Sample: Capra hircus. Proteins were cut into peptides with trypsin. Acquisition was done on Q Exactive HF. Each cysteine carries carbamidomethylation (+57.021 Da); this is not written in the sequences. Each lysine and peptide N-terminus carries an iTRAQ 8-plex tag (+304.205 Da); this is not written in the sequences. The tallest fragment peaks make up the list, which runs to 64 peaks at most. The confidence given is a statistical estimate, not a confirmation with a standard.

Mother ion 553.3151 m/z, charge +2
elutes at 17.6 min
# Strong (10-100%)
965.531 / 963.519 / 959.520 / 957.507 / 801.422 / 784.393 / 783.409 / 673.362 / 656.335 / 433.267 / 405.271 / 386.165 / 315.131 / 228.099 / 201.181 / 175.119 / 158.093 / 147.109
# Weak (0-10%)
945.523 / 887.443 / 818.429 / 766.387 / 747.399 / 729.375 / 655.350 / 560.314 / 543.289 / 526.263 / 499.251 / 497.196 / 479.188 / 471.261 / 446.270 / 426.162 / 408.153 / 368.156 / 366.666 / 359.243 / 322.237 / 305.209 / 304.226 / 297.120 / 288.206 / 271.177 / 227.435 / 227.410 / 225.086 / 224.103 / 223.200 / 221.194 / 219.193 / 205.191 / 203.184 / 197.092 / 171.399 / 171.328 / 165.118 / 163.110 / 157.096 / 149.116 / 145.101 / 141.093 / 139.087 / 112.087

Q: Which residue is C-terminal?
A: That is arginine (R).

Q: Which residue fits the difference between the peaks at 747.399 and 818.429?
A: Observed 71.030, residue mass 71.037, matched to alanine (A).

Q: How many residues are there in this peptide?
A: A total of 7 residues.

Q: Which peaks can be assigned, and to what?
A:
y1	175.119
y2	288.206
y3	359.243
y4	446.270
y5	560.314
y6	673.362
b1	433.267
b4	747.399
b5	818.429
y1-NH3	158.093
y2-NH3	271.177
y5-NH3	543.289
y6-H2O	655.350
y6-NH3	656.335
b4-H2O	729.375
a1	405.271
internal-P(ox)N	228.099
internal-P(ox)NS-H2O	297.120
internal-P(ox)NS	315.131
internal-P(ox)NSA	386.165
internal-P(ox)NSAI	499.251
Imm-R-NH3	112.087

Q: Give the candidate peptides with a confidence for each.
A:
- QP(ox)NSAIR: 0.90

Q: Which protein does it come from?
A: Small ribosomal subunit protein uS12 (A0A8C2RX62), residues 61 to 67; it is shared, with other genes numbering 5.

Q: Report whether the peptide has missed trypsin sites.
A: No.

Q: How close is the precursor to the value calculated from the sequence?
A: Compared with the calculated m/z (553.3170), the error amounts to -3.4 ppm.